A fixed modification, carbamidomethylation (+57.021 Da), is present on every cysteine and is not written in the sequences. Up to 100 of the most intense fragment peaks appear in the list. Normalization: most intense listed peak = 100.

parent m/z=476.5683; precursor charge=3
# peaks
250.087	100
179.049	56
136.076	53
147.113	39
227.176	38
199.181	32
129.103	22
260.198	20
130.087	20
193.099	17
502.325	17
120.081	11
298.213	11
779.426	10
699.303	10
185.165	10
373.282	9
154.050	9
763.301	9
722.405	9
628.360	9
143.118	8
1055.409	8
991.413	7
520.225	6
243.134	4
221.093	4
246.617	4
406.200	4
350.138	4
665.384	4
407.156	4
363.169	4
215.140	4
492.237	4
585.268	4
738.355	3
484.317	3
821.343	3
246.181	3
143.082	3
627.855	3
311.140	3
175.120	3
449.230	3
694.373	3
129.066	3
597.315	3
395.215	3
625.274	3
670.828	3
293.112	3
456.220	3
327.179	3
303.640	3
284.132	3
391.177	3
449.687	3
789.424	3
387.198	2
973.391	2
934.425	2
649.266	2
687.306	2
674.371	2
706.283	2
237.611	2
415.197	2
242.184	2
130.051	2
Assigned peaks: 147.113 = y1, 260.198 = y2, 373.282 = y3, 502.325 = y4, 665.384 = y5, 722.405 = y6, 779.426 = y7, 597.315 = y10^2+, 670.828 = y11^2+, 391.177 = b3, 520.225 = b4, 649.266 = b5, 706.283 = b6, 763.301 = b7, 1055.409 = b9, 129.103 = y1-H2O, 130.087 = y1-NH3, 484.317 = y4-H2O, 327.179 = b3-CH4SO, 456.220 = b4-CH4SO, 585.268 = b5-CH4SO, 699.303 = b7-CH4SO, 991.413 = b9-CH4SO, 350.138 = internal GYE, 406.200 = internal YEI, 407.156 = internal EGGY, 415.197 = internal REE, 136.076 = imm Y
Sequence: SM(ox)REEGGYEIIK
Estimated confidence: near certain, 99%
Other contenders: none
PTMs: oxidation on M2
Calculated monoisotopic mass: 1426.6762 Da
Mass error: +4.8 ppm
Bonds covered: 11 of 11
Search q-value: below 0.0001
Precursor neutral mass: 1426.683 Da

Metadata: The sample originates from Arabidopsis thaliana. The sample: strain: Col-0; genotype: wild type; material: seedlings (cotyledons); treatment: lincomycin; time: 6 days after sowing; extract: soluble protein fraction. For digestion, trypsin was used. Recorded on Q Exactive.